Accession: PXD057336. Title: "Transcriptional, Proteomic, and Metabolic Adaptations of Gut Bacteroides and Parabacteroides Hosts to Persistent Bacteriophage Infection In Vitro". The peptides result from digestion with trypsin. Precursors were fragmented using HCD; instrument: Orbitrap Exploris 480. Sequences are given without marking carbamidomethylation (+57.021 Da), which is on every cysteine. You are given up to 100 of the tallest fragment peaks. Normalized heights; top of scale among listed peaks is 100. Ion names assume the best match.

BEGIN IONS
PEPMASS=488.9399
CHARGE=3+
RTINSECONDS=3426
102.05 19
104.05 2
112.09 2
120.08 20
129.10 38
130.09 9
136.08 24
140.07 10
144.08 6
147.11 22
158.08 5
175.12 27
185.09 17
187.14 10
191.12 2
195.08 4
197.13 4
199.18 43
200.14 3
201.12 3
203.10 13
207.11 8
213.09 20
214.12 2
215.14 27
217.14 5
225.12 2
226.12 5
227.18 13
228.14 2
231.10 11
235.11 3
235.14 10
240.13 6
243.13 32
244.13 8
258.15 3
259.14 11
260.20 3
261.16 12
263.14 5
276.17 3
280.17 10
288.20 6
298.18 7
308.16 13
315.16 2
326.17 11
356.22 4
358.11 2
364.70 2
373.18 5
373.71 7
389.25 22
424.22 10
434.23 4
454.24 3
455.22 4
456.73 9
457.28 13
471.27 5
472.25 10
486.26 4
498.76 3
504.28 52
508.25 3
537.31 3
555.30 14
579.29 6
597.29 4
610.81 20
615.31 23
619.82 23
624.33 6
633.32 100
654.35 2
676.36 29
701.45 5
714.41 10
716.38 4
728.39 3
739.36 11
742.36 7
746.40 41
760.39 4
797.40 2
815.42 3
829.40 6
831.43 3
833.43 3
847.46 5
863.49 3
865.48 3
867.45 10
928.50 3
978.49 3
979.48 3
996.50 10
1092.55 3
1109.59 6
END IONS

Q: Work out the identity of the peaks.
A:
147.11 y1
261.16 y2
424.22 y3
537.31 y4
624.33 y5
739.36 y6
867.45 y7
434.23 y7^2
996.50 y8
1109.59 y9
555.30 y9^2
619.82 y10^2
676.36 y11^2
227.18 b2
356.22 b3
928.50 b8
129.10 y1-H2O
130.09 y1-NH3
244.13 y2-NH3
978.49 y8-H2O
979.48 y8-NH3
1092.55 y9-NH3
610.81 y10-H2O^2
199.18 a2
102.05 imm. E
136.08 imm. Y

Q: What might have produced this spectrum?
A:
#1 ILELEKDSIYNK (probable, 90%)

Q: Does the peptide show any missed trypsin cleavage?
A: The peptide has 1, after K6.